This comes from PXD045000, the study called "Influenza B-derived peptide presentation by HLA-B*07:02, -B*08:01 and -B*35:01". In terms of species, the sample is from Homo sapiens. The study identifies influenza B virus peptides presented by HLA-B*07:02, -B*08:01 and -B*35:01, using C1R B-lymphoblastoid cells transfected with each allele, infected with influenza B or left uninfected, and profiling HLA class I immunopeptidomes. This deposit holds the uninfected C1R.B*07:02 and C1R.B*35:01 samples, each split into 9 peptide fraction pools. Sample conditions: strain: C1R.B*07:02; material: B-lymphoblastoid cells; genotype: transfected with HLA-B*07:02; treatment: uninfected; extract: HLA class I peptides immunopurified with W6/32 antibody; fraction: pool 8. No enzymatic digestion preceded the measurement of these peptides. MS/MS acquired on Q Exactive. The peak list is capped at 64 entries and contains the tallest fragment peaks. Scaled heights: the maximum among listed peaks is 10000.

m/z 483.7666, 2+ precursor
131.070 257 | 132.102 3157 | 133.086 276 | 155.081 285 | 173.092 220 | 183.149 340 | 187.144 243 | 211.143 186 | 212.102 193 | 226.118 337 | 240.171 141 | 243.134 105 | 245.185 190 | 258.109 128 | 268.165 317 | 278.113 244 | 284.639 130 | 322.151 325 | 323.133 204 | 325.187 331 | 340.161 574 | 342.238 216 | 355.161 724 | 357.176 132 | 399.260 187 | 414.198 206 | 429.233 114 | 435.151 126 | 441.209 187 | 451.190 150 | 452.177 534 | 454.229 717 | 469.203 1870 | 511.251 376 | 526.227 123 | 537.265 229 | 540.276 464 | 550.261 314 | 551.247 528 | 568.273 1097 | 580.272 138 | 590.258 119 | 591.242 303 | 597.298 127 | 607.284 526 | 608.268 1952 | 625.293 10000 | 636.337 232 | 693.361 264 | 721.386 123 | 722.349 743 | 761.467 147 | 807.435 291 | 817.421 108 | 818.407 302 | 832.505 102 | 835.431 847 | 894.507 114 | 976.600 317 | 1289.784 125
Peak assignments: 625.293 is b6, 132.102 is y1, 608.268 is b6-NH3, 469.203 is b4, 568.273 is b5, 835.431 is b8, 722.349 is b7, 355.161 is PQE internal, 454.229 is PQEV internal, 340.161 is b3, 452.177 is b4-NH3, 551.247 is b5-NH3, 607.284 is b6-H2O, 540.276 is a5, 511.251 is PQEVG internal, 183.149 is PL-CO internal, 226.118 is PQ internal, 322.151 is b3-H2O, 268.165 is GPL internal, 550.261 is b5-H2O, 818.407 is b8-NH3, 807.435 is a8, 155.081 is GP internal, 342.238 is y3, 414.198 is QEVG internal, 323.133 is b3-NH3, 212.102 is b2, 245.185 is y2, 399.260 is y4, 441.209 is a4, 211.143 is PL internal, 451.190 is b4-H2O, 357.176 is QEV internal, 258.109 is QE internal, 597.298 is a6, 817.421 is b8-H2O
Peptide candidates:
1) NPQEVGPLL [0.99]
Modified residues: none
Formula: C43H71N11O14
Error: +0.5 ppm
Matched intensity: 86%
Species: Homo sapiens
Precursor neutral mass: 965.519 Da
Order not shown by the fragments: N1-P2